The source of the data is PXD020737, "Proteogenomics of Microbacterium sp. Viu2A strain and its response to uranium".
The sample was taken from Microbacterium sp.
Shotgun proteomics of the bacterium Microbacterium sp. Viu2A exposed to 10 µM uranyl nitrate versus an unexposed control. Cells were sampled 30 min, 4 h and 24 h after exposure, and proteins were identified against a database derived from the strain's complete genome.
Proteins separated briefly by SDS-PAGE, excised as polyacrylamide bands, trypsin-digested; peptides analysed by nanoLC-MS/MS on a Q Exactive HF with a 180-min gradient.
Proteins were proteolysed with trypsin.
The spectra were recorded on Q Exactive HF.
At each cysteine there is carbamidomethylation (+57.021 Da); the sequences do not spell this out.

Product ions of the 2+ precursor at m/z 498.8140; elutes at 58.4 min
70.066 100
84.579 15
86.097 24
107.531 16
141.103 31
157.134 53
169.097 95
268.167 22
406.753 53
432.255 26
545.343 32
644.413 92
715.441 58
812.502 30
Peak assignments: 70.066 = imm(P), 86.097 = imm(L/I), 141.103 = int AP-CO, 157.134 = a2, 169.097 = int AP, 268.167 = int PAV, 406.753 = y8^2, 432.255 = y4, 545.343 = y5, 644.413 = y6, 715.441 = y7, 812.502 = y8
Top hit: LAPAVLTGVR - almost certain
PTMs: none
Intensity explained: 95%
Bonds covered: 5 of 9
From protein: Glycosyl/glycerophosphate transferase (MLI01_17210, A0A4Y4B5B2)
Precursor neutral mass: 995.613 Da
Order not shown by the fragments: L1-A2, T7-R10